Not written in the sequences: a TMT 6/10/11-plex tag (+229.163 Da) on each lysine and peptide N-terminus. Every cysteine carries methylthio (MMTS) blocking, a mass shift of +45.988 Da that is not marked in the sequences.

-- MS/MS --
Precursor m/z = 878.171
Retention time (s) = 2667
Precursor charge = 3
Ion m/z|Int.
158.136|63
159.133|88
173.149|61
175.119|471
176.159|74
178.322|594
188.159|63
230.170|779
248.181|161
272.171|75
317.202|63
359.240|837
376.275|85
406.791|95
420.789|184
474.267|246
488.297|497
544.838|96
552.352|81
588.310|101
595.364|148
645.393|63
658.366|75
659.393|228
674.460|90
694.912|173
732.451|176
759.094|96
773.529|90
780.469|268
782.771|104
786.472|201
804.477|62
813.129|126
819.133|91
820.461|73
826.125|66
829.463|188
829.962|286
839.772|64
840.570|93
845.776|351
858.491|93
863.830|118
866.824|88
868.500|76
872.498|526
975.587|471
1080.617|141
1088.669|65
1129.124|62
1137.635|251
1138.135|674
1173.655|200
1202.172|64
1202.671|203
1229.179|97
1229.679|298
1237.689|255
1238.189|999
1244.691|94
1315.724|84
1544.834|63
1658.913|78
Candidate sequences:
#1 SKVSDLTQAANKNNDALR, firm, 99%
PTMs: only the fixed ones
Elemental formula: C103[13C]12H197N30[15N]3O36
Share of listed intensity explained: 49%
Species: Mus musculus
Precursor neutral mass: 2631.491 Da
Order not shown by the fragments: S4-D5, N11-N13, A16-L17
Fragment matches:
y1: 175.119
y3: 359.240
y4: 474.267
y5: 588.310
y8: 1173.655
y9: 1244.691
y10: 1315.724
y10 2+: 658.366
y12: 1544.834
y13 2+: 829.463
b1: 317.202
b2: 674.460
b3: 773.529
b5: 975.587
b5 2+: 488.297
b6: 1088.669
b6 2+: 544.838
b7 2+: 595.364
b8 2+: 659.393
b9 2+: 694.912
b15 2+: 1137.635
y13-H2O 2+: 820.461
b15-NH3 2+: 1129.124
prec-NH3 3+: 872.498
cleaved tag: 230.170
y13 2+ isotope: 829.962

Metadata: Taxon: Mus musculus. The study asks how the natural compound Corylin delays aging in mice, using proteome, phosphoproteome and lysine acetylome profiling of quadriceps, kidney and liver from male and female mice. Young, aged, and aged Corylin-treated mice are compared, with samples multiplexed by TMT 10-plex labeling alongside a pooled reference channel. These runs are the phosphoproteome part. Experimental condition: strain: C57BL/6J; material: quadriceps muscle; extract: TiO2 phosphopeptide enrichment (acetyl-lysine flow-through); sex: female; mixed groups: young, aged, aged + Corylin, pooled reference. Protease: trypsin. Instrument of acquisition: Orbitrap Fusion Lumos.